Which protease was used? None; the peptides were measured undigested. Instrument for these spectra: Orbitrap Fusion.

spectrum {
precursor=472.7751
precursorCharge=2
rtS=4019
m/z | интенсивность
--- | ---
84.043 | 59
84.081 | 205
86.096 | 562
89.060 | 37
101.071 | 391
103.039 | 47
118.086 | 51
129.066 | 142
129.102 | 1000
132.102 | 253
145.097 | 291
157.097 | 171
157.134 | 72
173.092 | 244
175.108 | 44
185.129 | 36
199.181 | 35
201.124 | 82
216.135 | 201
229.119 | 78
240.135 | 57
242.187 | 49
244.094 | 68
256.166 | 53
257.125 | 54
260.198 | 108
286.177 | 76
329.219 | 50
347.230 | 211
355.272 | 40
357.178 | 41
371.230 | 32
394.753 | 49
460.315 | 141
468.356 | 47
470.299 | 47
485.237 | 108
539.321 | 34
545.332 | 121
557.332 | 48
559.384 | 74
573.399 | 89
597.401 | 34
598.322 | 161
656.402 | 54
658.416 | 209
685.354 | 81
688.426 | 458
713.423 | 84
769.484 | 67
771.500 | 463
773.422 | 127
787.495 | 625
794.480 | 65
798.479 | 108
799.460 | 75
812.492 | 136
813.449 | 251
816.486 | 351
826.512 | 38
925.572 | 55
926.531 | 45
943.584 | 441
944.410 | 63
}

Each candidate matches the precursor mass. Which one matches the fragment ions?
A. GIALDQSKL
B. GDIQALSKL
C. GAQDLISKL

C, namely GAQDLISKL.

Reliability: 99%
What each peak is:
* 84.081 = immonium K-17
* 86.096 = immonium L/I
* 101.071 = a2
* 129.066 = b2
* 132.102 = y1
* 242.187 = y2-18
* 257.125 = b3
* 260.198 = y2
* 329.219 = y3-18
* 347.230 = y3
* 357.178 = internal QDL
* 460.315 = y4
* 485.237 = b5
* 573.399 = y5
* 598.322 = b6
* 685.354 = b7
* 688.426 = y6
* 798.479 = y7-18
* 799.460 = y7-17
* 813.449 = b8
* 816.486 = y7
Probable second peptide in the scan: TALLKIEGV, 2+, precursor 472.30. Ions: y1 118.086, b2 173.092, y2 175.108, b3 286.177, y5 545.332, y6 658.416, b7 769.484, y7 771.500, b8 826.512